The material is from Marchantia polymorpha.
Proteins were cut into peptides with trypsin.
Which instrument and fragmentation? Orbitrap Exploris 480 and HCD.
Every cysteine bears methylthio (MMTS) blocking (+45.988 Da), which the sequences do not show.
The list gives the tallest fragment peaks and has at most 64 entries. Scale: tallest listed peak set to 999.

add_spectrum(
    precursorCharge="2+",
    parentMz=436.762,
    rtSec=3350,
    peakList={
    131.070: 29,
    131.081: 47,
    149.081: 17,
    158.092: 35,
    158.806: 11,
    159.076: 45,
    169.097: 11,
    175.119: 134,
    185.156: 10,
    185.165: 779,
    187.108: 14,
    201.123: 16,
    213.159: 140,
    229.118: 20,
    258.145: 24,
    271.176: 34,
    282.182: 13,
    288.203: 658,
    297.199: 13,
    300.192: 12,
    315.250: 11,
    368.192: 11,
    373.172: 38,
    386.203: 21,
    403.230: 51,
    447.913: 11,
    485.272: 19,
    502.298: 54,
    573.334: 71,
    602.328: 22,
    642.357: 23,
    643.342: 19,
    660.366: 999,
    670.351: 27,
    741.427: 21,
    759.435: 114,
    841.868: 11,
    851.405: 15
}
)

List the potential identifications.
LVSAVDLR
How sure: very high

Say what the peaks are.
int(SA-CO) (131.081); y1-NH3 (158.092); int(SA) (159.076); int(VS-H2O) (169.097); y1 (175.119); a2 (185.165); int(VS) (187.108); int(DL-CO) (201.123); b2 (213.159); int(DL) (229.118); int(VSA) (258.145); y2-NH3 (271.176); b3-H2O (282.182); y2 (288.203); b3 (300.192); int(SAVD) (373.172); y3-NH3 (386.203); y3 (403.230); y4-NH3 (485.272); y4 (502.298); y5 (573.334); y6-H2O (642.357); y6-NH3 (643.342); y6 (660.366); y7-H2O (741.427); y7 (759.435)

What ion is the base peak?
At m/z 660.366: y6, corresponding to the last 6 residues (SAVDLR), charge 1+.

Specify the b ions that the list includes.
b2 and b3.

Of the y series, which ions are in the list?
y1, y2, y3, y4, y5, y6 and y7.